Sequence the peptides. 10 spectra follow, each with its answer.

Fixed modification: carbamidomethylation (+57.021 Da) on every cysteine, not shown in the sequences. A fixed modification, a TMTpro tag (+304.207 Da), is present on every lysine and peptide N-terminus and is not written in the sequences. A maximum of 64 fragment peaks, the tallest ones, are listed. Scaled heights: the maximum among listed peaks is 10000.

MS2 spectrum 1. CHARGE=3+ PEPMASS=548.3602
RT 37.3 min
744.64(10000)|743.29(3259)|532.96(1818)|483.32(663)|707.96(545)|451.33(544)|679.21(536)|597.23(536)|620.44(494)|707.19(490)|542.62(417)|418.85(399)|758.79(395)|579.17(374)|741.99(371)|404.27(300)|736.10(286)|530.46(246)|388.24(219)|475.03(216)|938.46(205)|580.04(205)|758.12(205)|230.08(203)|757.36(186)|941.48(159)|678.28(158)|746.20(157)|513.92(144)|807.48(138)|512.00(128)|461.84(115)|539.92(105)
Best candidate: VKEGGLK
Match confidence: 90%
Modified residues: only the fixed ones
Chemical formula: C56[13C]21H134N12[15N]6O19
Annotated peaks: 451.33: y1; 807.48: y5; 620.44: y6^2; 418.85: b2^2; 483.32: b3^2; 542.62: precursor-H2O^3

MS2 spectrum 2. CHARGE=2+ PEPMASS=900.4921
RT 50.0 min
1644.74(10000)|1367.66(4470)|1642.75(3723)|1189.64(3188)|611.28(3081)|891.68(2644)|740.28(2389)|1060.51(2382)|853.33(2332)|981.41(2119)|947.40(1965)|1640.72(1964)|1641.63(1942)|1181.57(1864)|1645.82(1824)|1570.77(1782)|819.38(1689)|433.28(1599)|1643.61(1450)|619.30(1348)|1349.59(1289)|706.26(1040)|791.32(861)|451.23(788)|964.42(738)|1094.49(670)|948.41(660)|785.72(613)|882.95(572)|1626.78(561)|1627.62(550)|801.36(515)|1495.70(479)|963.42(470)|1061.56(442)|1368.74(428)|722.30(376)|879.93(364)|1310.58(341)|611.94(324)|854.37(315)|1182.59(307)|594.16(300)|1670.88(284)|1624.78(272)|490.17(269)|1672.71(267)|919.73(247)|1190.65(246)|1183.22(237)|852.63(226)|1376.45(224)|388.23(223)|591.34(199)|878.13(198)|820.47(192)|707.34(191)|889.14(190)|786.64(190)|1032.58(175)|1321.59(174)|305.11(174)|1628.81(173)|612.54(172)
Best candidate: QGESIQLECK
Match confidence: 99%
Modified residues: only the fixed ones
Chemical formula: C64[13C]14H132N16[15N]4O25S
Taxon: Homo sapiens
Annotated peaks: 451.23: y1; 611.28: y2; 740.28: y3; 853.33: y4; 981.41: y5; 1094.49: y6; 1181.57: y7; 1310.58: y8; 1367.66: y9; 433.28: b1; 490.17: b2; 619.30: b3; 706.26: b4; 819.38: b5; 947.40: b6; 1060.51: b7; 1189.64: b8; 1349.59: b9; 594.16: y2-NH3; 722.30: y3-H2O; 963.42: y5-H2O; 964.42: y5-NH3; 801.36: b5-H2O; 591.34: a3; 791.32: a5; 891.68: precursor-H2O^2; 707.34: b4 iso1; 820.47: b5 iso1; 854.37: y4 iso1; 948.41: b6 iso1; 1061.56: b7 iso1; 1182.59: y7 iso1; 1190.65: b8 iso1; 1368.74: y9 iso1

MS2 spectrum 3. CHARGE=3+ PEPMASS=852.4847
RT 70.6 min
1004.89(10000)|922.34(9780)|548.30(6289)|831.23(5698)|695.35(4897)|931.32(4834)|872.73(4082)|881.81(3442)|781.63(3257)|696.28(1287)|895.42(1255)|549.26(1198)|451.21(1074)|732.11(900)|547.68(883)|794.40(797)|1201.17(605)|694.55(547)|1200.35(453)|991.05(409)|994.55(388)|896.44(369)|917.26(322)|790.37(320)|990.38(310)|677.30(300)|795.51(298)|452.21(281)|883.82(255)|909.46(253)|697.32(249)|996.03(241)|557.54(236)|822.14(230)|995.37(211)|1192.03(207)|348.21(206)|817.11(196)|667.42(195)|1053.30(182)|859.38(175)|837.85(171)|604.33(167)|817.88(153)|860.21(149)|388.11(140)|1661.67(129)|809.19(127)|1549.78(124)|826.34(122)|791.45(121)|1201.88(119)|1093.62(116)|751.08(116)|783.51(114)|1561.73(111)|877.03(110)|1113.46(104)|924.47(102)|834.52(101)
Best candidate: ERVTPPEGYEVVTVFPK
Match confidence: 99%
Modified residues: only the fixed ones
Chemical formula: C106[13C]14H189N23[15N]4O33
Taxon: Homo sapiens
Annotated peaks: 451.21: y1; 548.30: y2; 695.35: y3; 348.21: y3^2; 794.40: y4; 895.42: y5; 994.55: y6; 1093.62: y7; 547.68: y7^2; 790.37: b4; 732.11: b10^2; 1561.73: b11; 781.63: b11^2; 831.23: b12^2; 881.81: b13^2; 931.32: b14^2; 1004.89: b15^2; 677.30: y3-H2O; 872.73: b13-H2O^2 or b13-NH3^2; 922.34: b14-H2O^2 or b14-NH3^2; 452.21: y1 iso1; 549.26: y2 iso1; 696.28: y3 iso1; 791.45: b4 iso1; 795.51: y4 iso1; 896.44: y5 iso1; 995.37: y6 iso1

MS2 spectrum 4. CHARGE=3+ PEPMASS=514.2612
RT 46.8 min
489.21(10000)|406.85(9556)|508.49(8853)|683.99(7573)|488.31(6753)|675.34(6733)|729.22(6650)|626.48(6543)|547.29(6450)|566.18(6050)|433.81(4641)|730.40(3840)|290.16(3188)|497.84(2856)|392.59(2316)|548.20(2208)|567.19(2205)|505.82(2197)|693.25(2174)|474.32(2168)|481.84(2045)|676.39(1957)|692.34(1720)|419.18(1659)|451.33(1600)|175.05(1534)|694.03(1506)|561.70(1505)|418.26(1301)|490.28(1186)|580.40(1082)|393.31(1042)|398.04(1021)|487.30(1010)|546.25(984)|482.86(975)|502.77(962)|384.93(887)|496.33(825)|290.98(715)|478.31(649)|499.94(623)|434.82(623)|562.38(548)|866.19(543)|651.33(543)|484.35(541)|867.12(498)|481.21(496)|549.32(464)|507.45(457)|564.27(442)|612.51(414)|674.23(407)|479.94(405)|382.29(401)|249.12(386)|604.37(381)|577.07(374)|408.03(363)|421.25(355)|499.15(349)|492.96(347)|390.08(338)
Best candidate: IEQHYFEDR
Match confidence: 99%
Modified residues: only the fixed ones
Chemical formula: C63[13C]7H102N16[15N]2O21
Taxon: Homo sapiens
Annotated peaks: 175.05: y1; 290.16: y2; 419.18: y3; 566.18: y4; 729.22: y5; 866.19: y6; 433.81: y6^2; 497.84: y7^2; 418.26: b1; 547.29: b2; 675.34: b3; 406.85: b4^2; 488.31: b5^2; 561.70: b6^2; 626.48: b7^2; 683.99: b8^2; 508.49: precursor-H2O^3; 548.20: b2 iso1; 567.19: y4 iso1; 676.39: b3 iso1; 730.40: y5 iso1

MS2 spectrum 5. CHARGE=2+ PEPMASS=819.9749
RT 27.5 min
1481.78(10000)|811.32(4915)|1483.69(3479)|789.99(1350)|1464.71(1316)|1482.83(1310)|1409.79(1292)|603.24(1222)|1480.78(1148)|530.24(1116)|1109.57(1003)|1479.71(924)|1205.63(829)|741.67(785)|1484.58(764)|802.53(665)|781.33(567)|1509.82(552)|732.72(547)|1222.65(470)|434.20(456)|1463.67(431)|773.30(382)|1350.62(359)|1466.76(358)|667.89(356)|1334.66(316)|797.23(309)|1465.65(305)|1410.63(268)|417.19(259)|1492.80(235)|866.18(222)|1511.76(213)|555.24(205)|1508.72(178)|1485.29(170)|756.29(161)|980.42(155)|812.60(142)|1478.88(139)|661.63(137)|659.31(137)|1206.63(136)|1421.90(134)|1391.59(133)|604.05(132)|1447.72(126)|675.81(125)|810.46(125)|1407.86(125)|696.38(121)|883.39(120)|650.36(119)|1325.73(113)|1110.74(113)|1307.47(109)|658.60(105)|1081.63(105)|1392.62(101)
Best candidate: EKNEIQNR
Match confidence: 99%
Modified residues: only the fixed ones
Chemical formula: C57[13C]14H121N17[15N]4O22
Taxon: Homo sapiens
Annotated peaks: 417.19: y3; 530.24: y4; 773.30: y6; 1205.63: y7; 603.24: y7^2; 434.20: b1; 1109.57: b4; 555.24: b4^2; 1222.65: b5; 1350.62: b6; 1464.71: b7; 811.32: precursor-H2O^2; 1110.74: b4 iso1; 1206.63: y7 iso1; 1465.65: b7 iso1

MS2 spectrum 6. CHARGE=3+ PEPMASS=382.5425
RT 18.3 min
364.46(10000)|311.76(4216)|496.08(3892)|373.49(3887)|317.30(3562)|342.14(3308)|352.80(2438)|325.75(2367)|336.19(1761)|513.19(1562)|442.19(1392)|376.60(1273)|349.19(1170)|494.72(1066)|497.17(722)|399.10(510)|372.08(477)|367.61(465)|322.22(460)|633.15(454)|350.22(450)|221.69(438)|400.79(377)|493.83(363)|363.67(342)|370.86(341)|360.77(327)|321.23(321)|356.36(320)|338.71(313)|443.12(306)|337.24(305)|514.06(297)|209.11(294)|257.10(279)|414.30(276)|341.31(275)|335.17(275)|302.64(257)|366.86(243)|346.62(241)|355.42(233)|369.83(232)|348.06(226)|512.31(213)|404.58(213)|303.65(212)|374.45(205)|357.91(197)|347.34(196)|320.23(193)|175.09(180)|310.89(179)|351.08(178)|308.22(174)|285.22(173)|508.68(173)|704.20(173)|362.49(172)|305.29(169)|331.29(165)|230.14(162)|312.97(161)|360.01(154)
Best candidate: HAHFSSR
Match confidence: 99%
Modified residues: only the fixed ones
Chemical formula: C44[13C]7H77N15[15N]2O13
Taxon: Homo sapiens
Annotated peaks: 349.19: y3; 496.08: y4; 633.15: y5; 317.30: y5^2; 352.80: y6^2; 442.19: b1; 513.19: b2; 325.75: b3^2; 376.60: precursor-H2O^3; 443.12: b1 iso1; 497.17: y4 iso1; 514.06: b2 iso1

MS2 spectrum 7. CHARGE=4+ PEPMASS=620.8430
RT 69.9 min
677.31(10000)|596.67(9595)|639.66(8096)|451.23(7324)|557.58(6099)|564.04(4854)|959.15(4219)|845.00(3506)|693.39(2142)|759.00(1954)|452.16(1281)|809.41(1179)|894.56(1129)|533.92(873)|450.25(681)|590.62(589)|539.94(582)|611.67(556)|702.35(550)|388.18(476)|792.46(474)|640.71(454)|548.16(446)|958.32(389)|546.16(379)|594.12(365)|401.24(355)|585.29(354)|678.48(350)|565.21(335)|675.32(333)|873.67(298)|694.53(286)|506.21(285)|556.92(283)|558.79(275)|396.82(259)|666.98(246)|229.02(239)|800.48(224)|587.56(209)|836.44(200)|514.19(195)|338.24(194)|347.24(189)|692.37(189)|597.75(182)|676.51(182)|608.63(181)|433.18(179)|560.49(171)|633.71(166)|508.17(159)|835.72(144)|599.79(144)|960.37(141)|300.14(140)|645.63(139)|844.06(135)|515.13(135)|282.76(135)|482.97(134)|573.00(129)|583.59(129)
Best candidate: RTEEGYYEAITAVELK
Match confidence: 99%
Modified residues: only the fixed ones
Chemical formula: C99[13C]14H180N22[15N]4O35
Taxon: Homo sapiens
Annotated peaks: 451.23: y1; 564.04: y2; 693.39: y3; 792.46: y4; 396.82: y4^2; 639.66: y9^2; 666.98: b8^2; 702.35: b9^2; 759.00: b10^2; 809.41: b11^2; 845.00: b12^2; 894.56: b13^2; 959.15: b14^2; 675.32: y3-H2O; 452.16: y1 iso1; 565.21: y2 iso1; 676.51: y3-H2O iso1; 694.53: y3 iso1

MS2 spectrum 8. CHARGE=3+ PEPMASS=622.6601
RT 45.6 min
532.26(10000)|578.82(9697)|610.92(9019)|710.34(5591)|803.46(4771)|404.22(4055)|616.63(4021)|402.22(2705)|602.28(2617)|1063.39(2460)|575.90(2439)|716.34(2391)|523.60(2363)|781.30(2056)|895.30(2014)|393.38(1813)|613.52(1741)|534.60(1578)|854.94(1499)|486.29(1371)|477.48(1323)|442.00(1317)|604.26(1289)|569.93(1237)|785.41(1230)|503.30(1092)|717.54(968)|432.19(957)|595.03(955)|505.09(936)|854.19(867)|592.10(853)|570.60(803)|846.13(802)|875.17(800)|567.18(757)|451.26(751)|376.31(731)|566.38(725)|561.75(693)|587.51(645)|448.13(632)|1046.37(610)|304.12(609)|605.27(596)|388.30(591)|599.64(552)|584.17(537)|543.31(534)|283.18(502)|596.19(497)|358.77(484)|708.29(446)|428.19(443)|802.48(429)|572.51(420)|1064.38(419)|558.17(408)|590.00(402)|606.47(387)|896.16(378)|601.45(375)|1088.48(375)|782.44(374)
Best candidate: VVVNSPANADYQER
Match confidence: 99%
Modified residues: only the fixed ones
Chemical formula: C74[13C]7H129N21[15N]2O27
Taxon: Homo sapiens
Annotated peaks: 304.12: y2; 432.19: y3; 710.34: y5; 781.30: y6; 895.30: y7; 448.13: y7^2; 1063.39: y9; 532.26: y9^2; 575.90: y10^2; 404.22: b1; 503.30: b2; 602.28: b3; 716.34: b4; 803.46: b5; 402.22: b5^2; 486.29: b7^2; 543.31: b8^2; 578.82: b9^2; 1046.37: y9-NH3; 785.41: b5-H2O; 569.93: b9-H2O^2; 376.31: a1; 616.63: precursor-H2O^3; 717.54: b4 iso1; 782.44: y6 iso1; 896.16: y7 iso1; 1064.38: y9 iso1

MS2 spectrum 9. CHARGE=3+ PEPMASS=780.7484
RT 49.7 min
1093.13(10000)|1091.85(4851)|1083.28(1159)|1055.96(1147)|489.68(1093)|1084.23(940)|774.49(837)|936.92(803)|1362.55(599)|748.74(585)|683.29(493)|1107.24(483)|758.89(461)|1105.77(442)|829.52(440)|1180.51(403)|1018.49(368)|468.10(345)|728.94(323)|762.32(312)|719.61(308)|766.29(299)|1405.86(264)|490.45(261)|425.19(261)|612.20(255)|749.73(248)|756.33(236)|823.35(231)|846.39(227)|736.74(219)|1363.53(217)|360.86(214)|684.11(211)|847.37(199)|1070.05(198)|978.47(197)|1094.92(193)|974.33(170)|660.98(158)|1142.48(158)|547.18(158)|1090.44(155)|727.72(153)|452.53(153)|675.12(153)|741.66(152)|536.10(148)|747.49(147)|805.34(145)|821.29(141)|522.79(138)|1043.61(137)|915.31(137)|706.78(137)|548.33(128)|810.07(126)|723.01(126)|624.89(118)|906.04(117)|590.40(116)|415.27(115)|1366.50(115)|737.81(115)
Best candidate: YSGAYGASVSDEELKR
Match confidence: 99%
Modified residues: only the fixed ones
Chemical formula: C90[13C]14H164N22[15N]4O34
Taxon: Homo sapiens
Annotated peaks: 360.86: y3^2; 425.19: y4^2; 489.68: y5^2; 1180.51: y7; 829.52: y12^2; 936.92: y15^2; 468.10: b1; 612.20: b3; 683.29: b4; 846.39: b5; 1362.55: b11; 1083.28: b15^2; 774.49: precursor-H2O^3; 684.11: b4 iso1; 1363.53: b11 iso1

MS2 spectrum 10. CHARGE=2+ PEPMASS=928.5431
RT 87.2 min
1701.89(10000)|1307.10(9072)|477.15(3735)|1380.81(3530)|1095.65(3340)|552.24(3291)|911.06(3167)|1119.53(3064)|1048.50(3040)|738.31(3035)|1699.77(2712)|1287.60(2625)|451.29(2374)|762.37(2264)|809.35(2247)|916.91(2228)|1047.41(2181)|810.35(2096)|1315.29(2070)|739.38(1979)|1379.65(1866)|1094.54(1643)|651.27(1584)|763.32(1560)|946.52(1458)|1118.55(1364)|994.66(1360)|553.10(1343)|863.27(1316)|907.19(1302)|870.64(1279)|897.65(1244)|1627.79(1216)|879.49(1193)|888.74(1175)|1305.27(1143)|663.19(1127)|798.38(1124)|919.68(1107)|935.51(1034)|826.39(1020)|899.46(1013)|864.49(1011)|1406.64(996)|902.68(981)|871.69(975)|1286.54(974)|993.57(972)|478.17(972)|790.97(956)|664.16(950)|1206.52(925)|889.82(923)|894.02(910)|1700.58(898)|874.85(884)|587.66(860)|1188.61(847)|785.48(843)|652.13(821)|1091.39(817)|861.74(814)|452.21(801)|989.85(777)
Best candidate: GDWVTALASVTK
Match confidence: 99%
Modified residues: only the fixed ones
Chemical formula: C72[13C]14H140N16[15N]4O24
Taxon: Homo sapiens
Annotated peaks: 451.29: y1; 552.24: y2; 651.27: y3; 738.31: y4; 809.35: y5; 993.57: y7; 1094.54: y8; 1379.65: y10; 477.15: b2; 663.19: b3; 762.37: b4; 863.27: b5; 1047.41: b7; 1118.55: b8; 1286.54: b10-H2O; 919.68: precursor-H2O^2; 452.21: y1 iso1; 478.17: b2 iso1; 553.10: y2 iso1; 652.13: y3 iso1

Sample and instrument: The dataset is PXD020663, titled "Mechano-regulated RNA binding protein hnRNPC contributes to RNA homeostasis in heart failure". The sample was prepared from Homo sapiens. FASP tryptic digestion, TMTpro 16-plex or TMT 10-plex labelling, basic reversed-phase prefractionation into 10 concatenated fractions, nanoLC on C18 Orbitrap Fusion Lumos, data-dependent SPS-MS3 reporter quantitation. Digestion was done with trypsin. Tandem mass spectra were obtained on Orbitrap Fusion Lumos by means of CID fragmentation. Fragment tolerance: 0.5 m/z.